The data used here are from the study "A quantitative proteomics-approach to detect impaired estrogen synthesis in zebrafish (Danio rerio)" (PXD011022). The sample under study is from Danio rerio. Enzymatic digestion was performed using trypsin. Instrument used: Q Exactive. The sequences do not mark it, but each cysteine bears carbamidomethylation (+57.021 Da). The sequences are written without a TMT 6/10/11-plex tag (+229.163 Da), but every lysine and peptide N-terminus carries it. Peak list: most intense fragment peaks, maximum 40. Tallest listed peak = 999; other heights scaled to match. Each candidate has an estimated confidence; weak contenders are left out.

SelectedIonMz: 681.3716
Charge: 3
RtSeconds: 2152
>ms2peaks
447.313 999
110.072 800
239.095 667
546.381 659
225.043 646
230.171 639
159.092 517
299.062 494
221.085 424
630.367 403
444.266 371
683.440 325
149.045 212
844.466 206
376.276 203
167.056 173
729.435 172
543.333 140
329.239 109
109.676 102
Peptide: VDVSVDGGNTWHVAK
Confidence in the match: 0.99
PTMs: only the fixed ones | Elemental formula: C85[13C]8H146N22[15N]2O27 | Monoisotopic mass: 2041.0998 Da | Precursor mass error: -3.4 ppm | Bonds covered: 10 of 14 | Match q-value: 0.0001 | Source protein: Sulfite oxidase, mitochondrial isoform X1 (suox, A0AC58GR14) | Precursor neutral mass: 2041.093 Da
Fragment assignments: Imm-H at 110.07; Imm-W at 159.09; tag ion at 230.17; b1 at 329.24; y1 at 376.28; b2 at 444.27; y2 at 447.31; b3 at 543.33; y3 at 546.38; b4 at 630.37; y4 at 683.44; b5 at 729.44; b6 at 844.47